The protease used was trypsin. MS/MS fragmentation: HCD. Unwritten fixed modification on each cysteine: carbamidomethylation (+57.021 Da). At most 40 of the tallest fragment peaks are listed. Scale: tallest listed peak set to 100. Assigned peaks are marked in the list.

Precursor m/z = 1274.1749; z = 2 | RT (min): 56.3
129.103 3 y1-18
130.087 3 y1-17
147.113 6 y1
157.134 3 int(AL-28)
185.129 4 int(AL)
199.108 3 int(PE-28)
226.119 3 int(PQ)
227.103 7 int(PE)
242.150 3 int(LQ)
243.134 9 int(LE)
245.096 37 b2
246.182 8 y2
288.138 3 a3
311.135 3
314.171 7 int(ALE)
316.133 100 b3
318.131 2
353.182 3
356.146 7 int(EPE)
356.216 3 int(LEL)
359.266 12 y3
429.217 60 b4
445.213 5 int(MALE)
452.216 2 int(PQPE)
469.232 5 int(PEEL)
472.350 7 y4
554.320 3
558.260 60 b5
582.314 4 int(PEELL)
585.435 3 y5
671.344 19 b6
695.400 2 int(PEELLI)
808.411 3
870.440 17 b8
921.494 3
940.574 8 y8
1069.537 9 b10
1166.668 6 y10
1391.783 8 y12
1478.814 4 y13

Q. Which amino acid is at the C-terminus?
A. Residue: lysine (K).

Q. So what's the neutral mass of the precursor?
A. 2546.335 Da, i.e. (m/z − 1.00728) × 2.

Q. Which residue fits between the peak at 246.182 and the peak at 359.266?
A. Gap of 113.084 observed, consistent with residue mass 113.084 for leucine or isoleucine (L/I).

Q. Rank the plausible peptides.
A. (+42.01)-AMALELQAQASPQPEPEELLIVK
How sure: secure
Not ruled out: n/a

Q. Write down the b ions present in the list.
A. b2, b3, b4, b5, b6, b8 and b10.

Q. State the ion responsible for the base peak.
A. The signal at m/z 316.133 corresponds to b3, namely the first 3 residues (AMA), charge 1+.